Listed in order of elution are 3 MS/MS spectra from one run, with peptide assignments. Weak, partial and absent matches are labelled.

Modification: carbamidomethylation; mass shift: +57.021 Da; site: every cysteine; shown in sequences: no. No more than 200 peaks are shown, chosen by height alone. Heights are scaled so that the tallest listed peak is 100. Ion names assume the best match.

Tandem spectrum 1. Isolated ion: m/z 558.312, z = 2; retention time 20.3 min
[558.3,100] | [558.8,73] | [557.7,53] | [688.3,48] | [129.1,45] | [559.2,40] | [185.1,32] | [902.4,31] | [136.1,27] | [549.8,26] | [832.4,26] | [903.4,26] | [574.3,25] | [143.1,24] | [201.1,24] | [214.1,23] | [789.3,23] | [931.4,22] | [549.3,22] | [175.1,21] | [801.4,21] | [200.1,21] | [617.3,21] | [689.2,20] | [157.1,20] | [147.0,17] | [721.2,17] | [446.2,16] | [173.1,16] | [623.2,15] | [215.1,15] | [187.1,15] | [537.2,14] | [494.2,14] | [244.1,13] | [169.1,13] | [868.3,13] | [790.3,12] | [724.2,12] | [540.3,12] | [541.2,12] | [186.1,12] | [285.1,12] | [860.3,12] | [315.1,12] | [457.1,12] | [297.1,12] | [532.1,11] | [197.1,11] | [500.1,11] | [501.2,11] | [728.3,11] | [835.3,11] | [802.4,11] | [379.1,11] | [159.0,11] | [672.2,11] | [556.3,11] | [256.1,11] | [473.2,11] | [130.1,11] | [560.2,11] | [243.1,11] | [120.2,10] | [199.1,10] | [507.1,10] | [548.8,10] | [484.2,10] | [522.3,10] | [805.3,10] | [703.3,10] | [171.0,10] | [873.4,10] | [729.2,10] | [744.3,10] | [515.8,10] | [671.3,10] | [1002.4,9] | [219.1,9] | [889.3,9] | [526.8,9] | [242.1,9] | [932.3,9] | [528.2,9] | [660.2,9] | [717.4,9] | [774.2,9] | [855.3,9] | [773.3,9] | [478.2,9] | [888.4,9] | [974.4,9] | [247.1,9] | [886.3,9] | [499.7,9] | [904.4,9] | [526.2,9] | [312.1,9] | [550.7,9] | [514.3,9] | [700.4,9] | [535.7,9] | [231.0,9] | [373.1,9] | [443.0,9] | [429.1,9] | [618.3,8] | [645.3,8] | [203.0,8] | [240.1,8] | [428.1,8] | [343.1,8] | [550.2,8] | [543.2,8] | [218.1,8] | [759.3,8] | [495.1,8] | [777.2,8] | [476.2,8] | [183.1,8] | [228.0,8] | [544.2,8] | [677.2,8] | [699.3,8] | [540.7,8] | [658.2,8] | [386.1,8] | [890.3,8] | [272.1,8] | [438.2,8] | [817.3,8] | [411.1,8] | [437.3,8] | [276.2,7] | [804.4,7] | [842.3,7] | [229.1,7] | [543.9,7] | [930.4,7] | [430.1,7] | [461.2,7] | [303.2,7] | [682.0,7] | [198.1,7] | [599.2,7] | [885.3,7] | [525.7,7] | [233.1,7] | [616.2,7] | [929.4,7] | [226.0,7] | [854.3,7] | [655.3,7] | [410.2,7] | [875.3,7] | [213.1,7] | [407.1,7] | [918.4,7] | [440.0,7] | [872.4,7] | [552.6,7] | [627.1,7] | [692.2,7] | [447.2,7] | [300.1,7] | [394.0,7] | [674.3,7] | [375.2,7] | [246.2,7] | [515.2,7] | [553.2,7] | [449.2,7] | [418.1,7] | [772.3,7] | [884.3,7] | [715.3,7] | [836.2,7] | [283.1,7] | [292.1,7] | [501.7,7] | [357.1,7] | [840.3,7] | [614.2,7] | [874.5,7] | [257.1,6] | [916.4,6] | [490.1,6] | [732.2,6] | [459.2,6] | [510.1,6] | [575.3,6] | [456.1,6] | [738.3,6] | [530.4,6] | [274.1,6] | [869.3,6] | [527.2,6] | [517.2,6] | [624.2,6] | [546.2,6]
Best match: unknown

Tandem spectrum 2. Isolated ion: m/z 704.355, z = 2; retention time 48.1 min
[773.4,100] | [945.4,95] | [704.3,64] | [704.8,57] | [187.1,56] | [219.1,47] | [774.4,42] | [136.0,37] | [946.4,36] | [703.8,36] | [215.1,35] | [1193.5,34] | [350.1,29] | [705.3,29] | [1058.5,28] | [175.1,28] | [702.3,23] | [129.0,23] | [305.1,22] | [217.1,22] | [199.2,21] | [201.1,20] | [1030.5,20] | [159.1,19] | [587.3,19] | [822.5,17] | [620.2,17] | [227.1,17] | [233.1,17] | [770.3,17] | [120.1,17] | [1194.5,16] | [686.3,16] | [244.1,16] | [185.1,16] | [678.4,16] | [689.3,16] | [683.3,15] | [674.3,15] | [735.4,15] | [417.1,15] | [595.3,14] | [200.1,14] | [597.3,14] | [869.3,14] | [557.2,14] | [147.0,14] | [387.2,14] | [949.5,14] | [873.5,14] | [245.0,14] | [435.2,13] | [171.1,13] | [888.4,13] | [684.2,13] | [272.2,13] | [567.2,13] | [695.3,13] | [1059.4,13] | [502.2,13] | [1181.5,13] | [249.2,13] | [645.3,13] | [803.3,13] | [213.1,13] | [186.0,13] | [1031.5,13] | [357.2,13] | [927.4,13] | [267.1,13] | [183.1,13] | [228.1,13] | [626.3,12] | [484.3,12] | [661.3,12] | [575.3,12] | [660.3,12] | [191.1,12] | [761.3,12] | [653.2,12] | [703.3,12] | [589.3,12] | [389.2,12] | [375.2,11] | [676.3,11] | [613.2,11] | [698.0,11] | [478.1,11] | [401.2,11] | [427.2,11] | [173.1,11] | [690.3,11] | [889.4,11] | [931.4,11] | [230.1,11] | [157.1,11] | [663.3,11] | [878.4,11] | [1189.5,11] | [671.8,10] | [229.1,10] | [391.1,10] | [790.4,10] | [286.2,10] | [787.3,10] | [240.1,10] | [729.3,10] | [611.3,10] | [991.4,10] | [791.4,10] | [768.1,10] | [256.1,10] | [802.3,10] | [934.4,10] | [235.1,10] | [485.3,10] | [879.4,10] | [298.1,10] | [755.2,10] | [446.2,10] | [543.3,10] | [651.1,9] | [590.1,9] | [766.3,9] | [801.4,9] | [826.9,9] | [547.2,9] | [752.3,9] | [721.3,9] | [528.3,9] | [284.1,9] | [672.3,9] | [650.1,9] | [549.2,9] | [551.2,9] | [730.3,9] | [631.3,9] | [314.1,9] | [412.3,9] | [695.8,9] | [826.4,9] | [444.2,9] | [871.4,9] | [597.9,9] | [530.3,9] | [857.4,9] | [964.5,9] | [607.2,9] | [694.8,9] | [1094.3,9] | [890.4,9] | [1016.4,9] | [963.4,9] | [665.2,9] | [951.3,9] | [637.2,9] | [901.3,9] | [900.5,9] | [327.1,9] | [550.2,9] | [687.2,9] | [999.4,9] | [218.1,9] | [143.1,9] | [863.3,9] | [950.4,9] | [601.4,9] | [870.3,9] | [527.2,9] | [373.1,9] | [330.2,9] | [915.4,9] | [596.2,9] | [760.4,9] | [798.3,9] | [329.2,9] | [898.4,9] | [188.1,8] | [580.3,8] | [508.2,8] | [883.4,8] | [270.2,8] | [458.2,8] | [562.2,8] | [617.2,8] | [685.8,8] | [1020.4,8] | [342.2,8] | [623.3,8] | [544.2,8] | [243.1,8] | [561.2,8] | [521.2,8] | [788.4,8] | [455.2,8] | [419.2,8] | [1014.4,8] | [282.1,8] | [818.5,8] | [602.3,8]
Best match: no reliable match

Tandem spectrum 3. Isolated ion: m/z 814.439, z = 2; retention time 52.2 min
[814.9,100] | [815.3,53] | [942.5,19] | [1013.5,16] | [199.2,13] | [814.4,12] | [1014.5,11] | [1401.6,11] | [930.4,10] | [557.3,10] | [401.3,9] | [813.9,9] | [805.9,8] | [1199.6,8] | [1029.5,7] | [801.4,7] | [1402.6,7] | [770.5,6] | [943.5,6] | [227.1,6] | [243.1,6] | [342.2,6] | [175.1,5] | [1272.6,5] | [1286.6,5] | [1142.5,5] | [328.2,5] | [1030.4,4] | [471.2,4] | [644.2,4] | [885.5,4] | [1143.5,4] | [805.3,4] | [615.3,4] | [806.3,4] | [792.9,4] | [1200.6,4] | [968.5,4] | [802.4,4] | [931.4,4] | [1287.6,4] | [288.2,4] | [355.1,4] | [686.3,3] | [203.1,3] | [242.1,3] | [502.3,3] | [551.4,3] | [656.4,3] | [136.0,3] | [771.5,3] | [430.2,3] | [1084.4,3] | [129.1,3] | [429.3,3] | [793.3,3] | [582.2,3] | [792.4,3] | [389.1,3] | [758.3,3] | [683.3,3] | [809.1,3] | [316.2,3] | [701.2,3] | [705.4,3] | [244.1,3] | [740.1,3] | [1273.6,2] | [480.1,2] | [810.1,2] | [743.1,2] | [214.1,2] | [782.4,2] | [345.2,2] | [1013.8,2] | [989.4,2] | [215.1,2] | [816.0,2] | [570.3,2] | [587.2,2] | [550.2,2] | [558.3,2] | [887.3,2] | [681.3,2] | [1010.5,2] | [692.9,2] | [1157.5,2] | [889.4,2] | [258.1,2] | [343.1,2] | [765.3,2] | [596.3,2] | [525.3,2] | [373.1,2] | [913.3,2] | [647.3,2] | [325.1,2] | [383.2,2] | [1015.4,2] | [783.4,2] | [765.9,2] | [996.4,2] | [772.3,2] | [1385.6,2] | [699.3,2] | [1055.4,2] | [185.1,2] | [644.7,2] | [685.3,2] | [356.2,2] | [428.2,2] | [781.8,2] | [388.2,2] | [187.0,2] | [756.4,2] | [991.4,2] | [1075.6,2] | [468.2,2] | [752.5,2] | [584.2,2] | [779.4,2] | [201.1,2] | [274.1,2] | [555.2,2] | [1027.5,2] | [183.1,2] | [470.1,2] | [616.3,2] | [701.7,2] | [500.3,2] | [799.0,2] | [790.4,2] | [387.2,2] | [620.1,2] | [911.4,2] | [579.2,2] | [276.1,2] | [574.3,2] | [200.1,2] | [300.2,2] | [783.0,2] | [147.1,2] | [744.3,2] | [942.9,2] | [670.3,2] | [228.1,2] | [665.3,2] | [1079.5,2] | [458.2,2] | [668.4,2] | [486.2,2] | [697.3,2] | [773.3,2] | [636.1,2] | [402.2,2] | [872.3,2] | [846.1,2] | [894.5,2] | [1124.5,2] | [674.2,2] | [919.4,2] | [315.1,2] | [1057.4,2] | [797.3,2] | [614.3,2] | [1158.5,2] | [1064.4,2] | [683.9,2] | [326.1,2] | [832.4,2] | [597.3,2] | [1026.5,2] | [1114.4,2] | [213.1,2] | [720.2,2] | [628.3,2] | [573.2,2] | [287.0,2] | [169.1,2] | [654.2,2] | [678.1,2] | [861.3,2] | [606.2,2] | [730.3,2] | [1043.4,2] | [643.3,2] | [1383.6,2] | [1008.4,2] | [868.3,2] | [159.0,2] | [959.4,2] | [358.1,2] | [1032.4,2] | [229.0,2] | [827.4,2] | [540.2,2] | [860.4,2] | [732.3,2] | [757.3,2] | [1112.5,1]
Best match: unknown

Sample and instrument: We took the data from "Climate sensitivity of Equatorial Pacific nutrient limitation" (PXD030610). Experimental condition: organism: marine plankton community; material: filtered near-surface seawater particles. For digestion, trypsin was used. Analysis was carried out on Orbitrap Fusion. Fragment m/z values are accurate only to about 0.5.